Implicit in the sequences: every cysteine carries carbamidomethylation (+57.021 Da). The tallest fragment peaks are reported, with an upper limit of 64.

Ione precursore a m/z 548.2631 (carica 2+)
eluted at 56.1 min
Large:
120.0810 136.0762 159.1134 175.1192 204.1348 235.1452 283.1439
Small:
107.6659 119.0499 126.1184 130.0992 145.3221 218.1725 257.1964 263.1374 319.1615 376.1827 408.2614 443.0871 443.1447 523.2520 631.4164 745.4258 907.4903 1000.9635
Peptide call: YVYFFGN(+0.98)GK
Assignment confidence: 0.98
Mods: deamidation on N7
Precursor error: +4.0 ppm
Cleavages seen: 5 of 8
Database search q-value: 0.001
From protein: Pyruvate, phosphate dikinase (HMPREF9195_01459, A0AA87NQM2)
Position in protein: 6-14
Labelled peaks: y2 = 204.13, y3 = 319.16, y4 = 376.18, y5 = 523.25, b2 = 263.14, a2 = 235.15, F immonium = 120.08, Y immonium = 136.08

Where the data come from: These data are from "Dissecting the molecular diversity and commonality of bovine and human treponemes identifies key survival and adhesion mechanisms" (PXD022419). The sample: material: cell pellet. Digestion enzyme: trypsin. Instrument: Q Exactive.